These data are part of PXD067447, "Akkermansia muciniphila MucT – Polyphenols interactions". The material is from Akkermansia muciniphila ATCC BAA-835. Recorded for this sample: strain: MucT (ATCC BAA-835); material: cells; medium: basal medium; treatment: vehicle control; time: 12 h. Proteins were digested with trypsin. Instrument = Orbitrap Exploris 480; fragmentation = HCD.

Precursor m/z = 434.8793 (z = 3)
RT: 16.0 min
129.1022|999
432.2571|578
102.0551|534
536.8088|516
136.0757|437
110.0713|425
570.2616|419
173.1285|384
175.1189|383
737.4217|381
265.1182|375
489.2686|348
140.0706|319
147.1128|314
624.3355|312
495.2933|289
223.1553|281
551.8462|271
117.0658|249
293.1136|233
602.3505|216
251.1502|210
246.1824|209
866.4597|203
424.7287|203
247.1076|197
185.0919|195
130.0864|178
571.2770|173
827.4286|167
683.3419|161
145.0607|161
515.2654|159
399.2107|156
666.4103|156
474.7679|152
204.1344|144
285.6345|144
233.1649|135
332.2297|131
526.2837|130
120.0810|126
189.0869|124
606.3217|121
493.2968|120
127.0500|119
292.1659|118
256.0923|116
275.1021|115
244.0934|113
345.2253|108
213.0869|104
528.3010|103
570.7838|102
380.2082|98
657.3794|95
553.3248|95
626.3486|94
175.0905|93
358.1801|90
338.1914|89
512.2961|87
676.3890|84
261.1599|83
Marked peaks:
mz,ion
147.1128,y1
204.1344,y2
332.2297,y3
495.2933,y4
624.3355,y5
737.4217,y6
866.4597,y7
515.2654,y8^2
145.0607,b2
129.1022,y1-18
130.0864,y1-17
606.3217,y5-18
424.7287,y7-18^2
570.7838,y9-18^2
571.2770,y9-17^2
127.0500,b2-18
256.0923,b3-18
117.0658,a2
102.0551,Imm-E
136.0757,Imm-Y
Candidate: GSEYELEYKGK
Reliability: 0.99
PTMs: none; Theoretical neutral mass: 1301.6139 Da; Precursor mass error: +1.6 ppm; Backbone bonds with an ion: 9 of 10; Protein: UDP-N-acetylmuramoyl-L-alanyl-D-glutamate--2,6-diaminopimelate ligase (murE, B2UPL3); Position in protein: 285-295; Taxon: Akkermansia muciniphila; Residues the ladder does not order: G1-S2